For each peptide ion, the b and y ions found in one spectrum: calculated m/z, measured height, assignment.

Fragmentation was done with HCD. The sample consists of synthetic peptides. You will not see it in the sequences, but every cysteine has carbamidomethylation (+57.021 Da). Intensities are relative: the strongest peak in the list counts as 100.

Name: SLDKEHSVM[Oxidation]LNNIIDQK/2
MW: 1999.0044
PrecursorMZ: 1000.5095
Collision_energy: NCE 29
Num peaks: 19
275.171 100 y2
390.198 70 y3
444.245 16 b4
503.282 48 y4
573.288 46 b5
692.830 17 b12^2
710.347 36 b6
714.369 16 y12^2
749.372 24 b13^2
797.379 29 b7
842.938 28 y14^2
844.452 29 y7
863.427 21 b15^2
896.447 32 b8
1043.483 18 b9
1156.567 23 b10
1290.672 23 y11
1427.731 25 y12
1725.848 41 b15

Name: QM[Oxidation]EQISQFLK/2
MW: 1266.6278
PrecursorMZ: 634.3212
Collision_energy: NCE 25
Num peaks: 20
147.113 22 y1
260.197 15 y2
276.101 12 b2
405.144 15 b3
407.265 17 y3
432.253 2 y7^2
496.774 3 y8^2
533.202 2 b4
535.324 12 y4
570.292 4 y9^2
622.356 100 y5
646.286 3 b5
733.319 1 b6
735.440 37 y6
861.377 2 b7
863.499 16 y7
992.541 27 y8
1008.445 2 b8
1121.530 2 b9
1139.577 2 y9

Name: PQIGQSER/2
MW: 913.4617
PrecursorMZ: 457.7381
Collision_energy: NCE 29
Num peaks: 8
175.119 19 y1
226.119 70 b2
339.203 10 b3
391.194 8 y3
519.252 5 y4
576.274 64 y5
689.358 100 y6
817.416 35 y7

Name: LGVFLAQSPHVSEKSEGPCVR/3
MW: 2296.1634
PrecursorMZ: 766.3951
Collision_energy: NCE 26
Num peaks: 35
171.113 6 b2
175.119 2 y1
270.181 20 b3
417.250 14 b4
466.735 2 y8^2
530.334 6 b5
531.271 2 y4
574.772 5 y10^2
588.292 7 y5
601.371 4 b6
624.306 2 y11^2
692.836 8 y12^2
717.335 3 y6
729.429 2 b7
741.362 29 y13^2
784.878 28 y14^2
804.367 6 y7
816.461 1 b8
848.907 28 y15^2
855.446 1 b16^2
884.426 100 y16^2
932.462 7 y8
940.968 54 y17^2
1014.502 46 y18^2
1050.573 1 b10
1061.504 1 y9
1064.036 2 y19^2
1092.547 6 y20^2
1148.536 9 y10
1149.641 1 b11
1236.674 1 b12
1247.605 2 y11
1384.664 1 y12
1481.717 2 y13
1568.749 1 y14

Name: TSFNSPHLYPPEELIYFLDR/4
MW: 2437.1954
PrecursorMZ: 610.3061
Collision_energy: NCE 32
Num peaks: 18
175.119 16 y1
189.087 7 b2
290.146 3 y2
357.184 6 y5^2
403.230 24 y3
413.727 3 y6^2
550.298 51 y4
572.775 4 b10^2
685.822 6 b12^2
713.362 100 y5
750.344 13 b13^2
806.886 6 b14^2
826.446 24 y6
884.426 13 b8
939.530 7 y7
1047.489 11 b9
1068.572 10 y8
1499.680 3 b13

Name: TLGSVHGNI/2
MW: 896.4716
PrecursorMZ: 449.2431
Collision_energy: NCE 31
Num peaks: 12
132.102 3 y1
215.139 25 b2
246.145 1 y2
272.160 2 b3
303.166 1 y3
398.719 2 y8^2
440.225 50 y4
539.294 6 y5
626.326 5 y6
683.347 100 y7
766.384 2 b8
796.431 8 y8

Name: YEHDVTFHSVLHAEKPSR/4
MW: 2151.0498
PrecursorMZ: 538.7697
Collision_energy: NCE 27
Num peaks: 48
175.119 3 y1
180.106 1 y3^2
244.153 2 y4^2
293.113 17 b2
308.674 2 y5^2
344.193 16 y6^2
359.204 22 y3
412.722 7 y7^2
420.898 19 y11^3
430.172 8 b3
469.264 7 y8^2
469.921 5 y12^3
487.299 10 y4
489.233 9 b12^3
503.604 6 y13^3
512.913 3 b13^3
515.225 12 b8^2
518.799 9 y9^2
536.627 11 y14^3
545.199 6 b4
555.927 5 b14^3
558.741 5 b9^2
562.315 52 y10^2
574.969 25 y15^3
598.625 8 b15^3
608.275 3 b10^2
616.341 12 y5
620.655 100 y16^3
630.844 21 y11^2
630.976 1 b16^3
644.267 3 b5
659.987 1 b17^3
663.669 14 y17^3
664.817 8 b11^2
687.378 11 y6
704.378 5 y12^2
733.347 5 b12^2
745.315 6 b6
754.902 6 y13^2
768.865 1 b13^2
804.436 4 y14^2
824.437 4 y7
833.386 3 b14^2
861.950 5 y15^2
892.384 7 b7
937.521 2 y8
1123.622 1 y10
1328.627 1 b11

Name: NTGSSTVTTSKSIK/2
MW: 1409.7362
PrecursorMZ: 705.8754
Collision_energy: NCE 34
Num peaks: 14
147.113 27 y1
216.098 100 b2
273.119 13 b3
562.356 21 y5
569.819 13 y11^2
598.330 25 y12^2
648.854 32 y13^2
663.404 22 y6
764.451 73 y7
863.520 34 y8
964.567 37 y9
1051.599 46 y10
1138.631 21 y11
1195.653 77 y12

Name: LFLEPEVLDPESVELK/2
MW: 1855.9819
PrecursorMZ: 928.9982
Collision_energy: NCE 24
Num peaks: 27
147.113 2 y1
260.197 3 y2
261.160 43 b2
374.244 32 b3
389.239 4 y3
488.308 2 y4
503.286 38 b4
575.340 3 y5
600.339 1 b5
629.332 1 y11^2
677.859 64 y12^2
729.382 2 b6
742.380 7 y13^2
798.922 4 y14^2
801.435 27 y7
872.456 2 y15^2
916.462 19 y8
941.534 4 b8
1029.546 18 y9
1056.561 3 b9
1128.615 8 y10
1257.657 4 y11
1354.710 100 y12
1468.757 1 b13
1483.753 9 y13
1596.837 3 y14
1597.800 2 b14

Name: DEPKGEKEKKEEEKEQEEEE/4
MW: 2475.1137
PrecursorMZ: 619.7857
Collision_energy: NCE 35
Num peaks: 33
148.060 100 y1
245.077 26 b2
277.103 6 y2
342.130 1 b3
406.146 1 y3
433.558 1 b11^3
457.217 1 b8^2
470.225 1 b4
476.572 1 b12^3
519.586 1 b13^3
521.264 3 b9^2
527.246 1 b5
562.284 2 b14^3
585.312 4 b10^2
605.299 3 b15^3
607.618 1 y14^3
647.985 7 b16^3
649.833 2 b11^2
656.289 2 b6
690.999 11 b17^3
714.354 2 b12^2
734.013 23 b18^3
744.689 5 y18^3
777.027 19 b19^3
778.876 3 b13^2
784.384 1 b7
842.923 1 b14^2
907.444 2 b15^2
913.426 1 b8
971.474 1 b16^2
1003.955 1 y16^2
1035.995 1 b17^2
1041.521 1 b9